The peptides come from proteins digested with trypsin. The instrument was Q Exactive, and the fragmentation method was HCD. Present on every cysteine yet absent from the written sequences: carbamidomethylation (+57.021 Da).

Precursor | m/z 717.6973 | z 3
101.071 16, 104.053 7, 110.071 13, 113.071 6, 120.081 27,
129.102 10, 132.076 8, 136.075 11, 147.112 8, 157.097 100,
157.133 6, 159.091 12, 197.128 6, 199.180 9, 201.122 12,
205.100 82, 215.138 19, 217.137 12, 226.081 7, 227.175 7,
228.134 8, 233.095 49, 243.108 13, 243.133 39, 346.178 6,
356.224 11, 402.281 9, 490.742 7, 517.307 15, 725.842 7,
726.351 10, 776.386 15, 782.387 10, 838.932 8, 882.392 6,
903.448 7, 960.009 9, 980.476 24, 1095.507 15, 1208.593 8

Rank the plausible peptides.
TMLELLNQLDGFGSDDRVK - secure

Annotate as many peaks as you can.
| m/z | ion |
|---|---|
| 101.071 | imm. Q |
| 104.053 | imm. M |
| 120.081 | imm. F |
| 129.102 | y1-H2O |
| 147.112 | y1 |
| 199.180 | int. LL-CO |
| 205.100 | a2 |
| 215.138 | int. LE-CO |
| 227.175 | int. LL |
| 228.134 | int. LN |
| 233.095 | b2 |
| 243.108 | int. NQ |
| 243.133 | int. LE |
| 346.178 | b3 |
| 402.281 | y3 |
| 490.742 | y9²⁺ |
| 517.307 | y4 |
| 725.842 | y13²⁺ |
| 776.386 | y7 |
| 782.387 | y14²⁺ |
| 838.932 | y15²⁺ |
| 903.448 | y16²⁺ |
| 980.476 | y9 |
| 1095.507 | y10 |
| 1208.593 | y11 |

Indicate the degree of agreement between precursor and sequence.
Referenced to the computed m/z of 717.6965, the error is +1.1 ppm.

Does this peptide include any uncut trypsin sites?
1, C-terminal to R17.